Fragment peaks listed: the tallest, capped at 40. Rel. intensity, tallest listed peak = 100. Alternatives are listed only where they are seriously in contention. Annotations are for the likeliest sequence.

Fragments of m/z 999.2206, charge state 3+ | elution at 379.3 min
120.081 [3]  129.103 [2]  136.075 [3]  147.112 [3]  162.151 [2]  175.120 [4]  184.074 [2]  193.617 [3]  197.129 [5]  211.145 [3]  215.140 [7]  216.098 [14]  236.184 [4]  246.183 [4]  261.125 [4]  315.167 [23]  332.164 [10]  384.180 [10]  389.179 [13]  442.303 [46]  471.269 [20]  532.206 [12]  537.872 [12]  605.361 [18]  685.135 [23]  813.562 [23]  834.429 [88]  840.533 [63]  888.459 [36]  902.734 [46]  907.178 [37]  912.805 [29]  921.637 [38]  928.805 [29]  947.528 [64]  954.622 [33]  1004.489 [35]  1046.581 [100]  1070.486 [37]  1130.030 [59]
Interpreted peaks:
120.081 immonium F
129.103 y_1-H2O+
136.075 immonium Y
147.112 y_1+
197.129 PV internal
211.145 LP internal
215.140 TI internal
216.098 b_2+
246.183 y_2+
261.125 PY internal
315.167 b_3+
332.164 PYA internal
389.179 PYAG internal
442.303 y_4+
605.361 y_5+
834.429 y_7+
947.528 y_8+
1004.489 b_10-H2O+
1046.581 y_9+
Sequence: TNVVGTTTTFLPYAGLVTIVLNDYPVVK
Estimated confidence: highly likely
Modifications: none; Precursor error: +2.7 ppm; Backbone bonds with an ion: 9 of 27; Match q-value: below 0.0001; Protein: Signal peptidase complex catalytic subunit SEC11 (BN1205_080120, B9Q1Z7); Position in protein: 180-207; Taxon: Toxoplasma gondii; Precursor neutral mass: 2994.640 Da; Order not shown by the fragments: T1-N2, V4-I19, N22-D23, P25-V26

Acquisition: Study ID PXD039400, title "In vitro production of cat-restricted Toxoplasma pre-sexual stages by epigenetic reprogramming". Species listed for the study: Homo sapiens and Toxoplasma gondii RH. Sample conditions: strain: RH AP2XII-1 mAID / AP2XI-2 mAID; material: infected human foreskin fibroblast cells; genotype: AP2XII-1 and AP2XI-2 conditional double knockdown (auxin-inducible degron); treatment: indole-3-acetic acid (AP2 depletion); time: 48 h; medium: DMEM with 10% fetal bovine serum. The digestion used trypsin. Data acquired on Q Exactive HF.